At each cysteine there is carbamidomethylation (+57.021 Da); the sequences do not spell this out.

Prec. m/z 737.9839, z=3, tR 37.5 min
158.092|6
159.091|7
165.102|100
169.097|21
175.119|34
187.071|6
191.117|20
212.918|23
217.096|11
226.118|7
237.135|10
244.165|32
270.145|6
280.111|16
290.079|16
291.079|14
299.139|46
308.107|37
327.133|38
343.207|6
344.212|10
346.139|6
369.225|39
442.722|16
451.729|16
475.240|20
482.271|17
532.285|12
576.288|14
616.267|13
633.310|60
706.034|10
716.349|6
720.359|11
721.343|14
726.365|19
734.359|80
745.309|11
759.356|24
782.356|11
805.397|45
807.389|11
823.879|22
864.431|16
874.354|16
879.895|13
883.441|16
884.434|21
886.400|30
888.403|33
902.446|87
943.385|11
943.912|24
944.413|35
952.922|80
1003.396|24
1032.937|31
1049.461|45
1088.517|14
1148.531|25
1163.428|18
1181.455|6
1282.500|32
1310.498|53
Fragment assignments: 158.092 -> y1-NH3+, 159.091 -> immonium W, 169.097 -> int. PA, 175.119 -> y1+, 187.071 -> int. GE, 270.145 -> int. PAT, 280.111 -> a2+, 290.079 -> int. CE, 308.107 -> b2+, 442.722 -> y9-H2O++, 451.729 -> y9++, 475.240 -> y4+, 576.288 -> y5+, 633.310 -> y6+, 716.349 -> y7-H2O+, 734.359 -> y7+, 759.356 -> y15++, 805.397 -> y8+, 823.879 -> y16++, 879.895 -> y17-NH3++, 884.434 -> y9-H2O+, 888.403 -> y17++, 902.446 -> y9+, 943.912 -> y18-H2O++, 944.413 -> y18-NH3++, 952.922 -> y18++, 1032.937 -> y19++, 1088.517 -> y11+, 1181.455 -> b10+, 1282.500 -> a11+, 1310.498 -> b11+
Peptide call: FCEEESRGEGEPATGTGWGR
Confidence in the match: 0.99
Modifications: only the fixed ones; Precursor error: +0.5 ppm; Explained intensity: 56%; Observed mass: 2210.930 Da; Residues whose order the peaks leave open: S6-E9, G17-G19

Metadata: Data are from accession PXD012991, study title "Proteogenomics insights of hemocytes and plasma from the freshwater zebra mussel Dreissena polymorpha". Organism of origin: Dreissena polymorpha. The proteins underwent trypsin digestion. The instrument was Q Exactive.